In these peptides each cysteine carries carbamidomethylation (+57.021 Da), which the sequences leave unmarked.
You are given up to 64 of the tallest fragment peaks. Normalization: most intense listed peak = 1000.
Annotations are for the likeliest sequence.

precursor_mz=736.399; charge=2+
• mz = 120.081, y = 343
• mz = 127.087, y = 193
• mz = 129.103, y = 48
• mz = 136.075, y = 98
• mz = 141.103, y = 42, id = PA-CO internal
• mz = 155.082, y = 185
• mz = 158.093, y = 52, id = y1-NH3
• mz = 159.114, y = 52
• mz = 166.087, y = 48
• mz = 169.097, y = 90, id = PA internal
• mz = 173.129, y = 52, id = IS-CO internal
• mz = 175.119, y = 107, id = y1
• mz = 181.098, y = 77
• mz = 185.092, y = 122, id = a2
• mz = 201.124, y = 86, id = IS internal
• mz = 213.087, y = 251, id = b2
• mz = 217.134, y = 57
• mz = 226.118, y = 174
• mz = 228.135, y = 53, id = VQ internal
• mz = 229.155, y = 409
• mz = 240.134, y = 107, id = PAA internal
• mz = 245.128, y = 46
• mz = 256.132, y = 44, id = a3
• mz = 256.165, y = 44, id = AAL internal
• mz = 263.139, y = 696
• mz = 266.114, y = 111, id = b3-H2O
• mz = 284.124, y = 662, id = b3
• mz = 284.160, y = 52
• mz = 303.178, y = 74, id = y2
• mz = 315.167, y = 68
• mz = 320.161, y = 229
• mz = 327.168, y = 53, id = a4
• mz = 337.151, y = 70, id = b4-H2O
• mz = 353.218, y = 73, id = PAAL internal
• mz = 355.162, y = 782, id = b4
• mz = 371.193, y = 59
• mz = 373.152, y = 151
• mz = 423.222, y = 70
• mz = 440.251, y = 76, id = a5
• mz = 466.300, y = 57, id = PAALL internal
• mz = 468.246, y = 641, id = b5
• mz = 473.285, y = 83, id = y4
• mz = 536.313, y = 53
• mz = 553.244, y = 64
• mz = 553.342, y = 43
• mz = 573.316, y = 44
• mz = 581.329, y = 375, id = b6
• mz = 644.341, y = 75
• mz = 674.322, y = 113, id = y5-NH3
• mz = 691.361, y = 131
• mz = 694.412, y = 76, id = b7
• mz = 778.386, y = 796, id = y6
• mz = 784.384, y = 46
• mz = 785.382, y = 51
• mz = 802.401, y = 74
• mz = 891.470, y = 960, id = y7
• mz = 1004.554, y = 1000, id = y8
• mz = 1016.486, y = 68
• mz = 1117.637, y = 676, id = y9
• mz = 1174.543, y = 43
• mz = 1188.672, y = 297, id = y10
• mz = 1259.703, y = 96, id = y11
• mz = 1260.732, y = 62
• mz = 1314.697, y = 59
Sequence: DPAALLISW(+31.99)AVQR (strong, 90%)
Elemental formula: C66H106N18O20 | Monoisotopic mass: 1470.7831 Da | Share of listed intensity explained: 68% | Bonds covered: 9 of 12 | Source protein: D-xylose reductase [NAD(P)H] (AO090023000749, Q2UGR1) | Species: Aspergillus oryzae | Neutral mass: 1470.783 Da | Stretches of unproven order: D1-P2, S8-W9, A10-V11

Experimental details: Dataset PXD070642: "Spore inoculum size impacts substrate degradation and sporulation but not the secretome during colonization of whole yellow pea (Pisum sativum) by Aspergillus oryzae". The study covers Lathyrus oleraceus and Aspergillus oryzae RIB40. Sample conditions: material: aqueous extract of colonized pea; time: 7 days; medium: whole yellow pea (solid-state fermentation). Digestion enzyme: trypsin. Run on Orbitrap Exploris 480.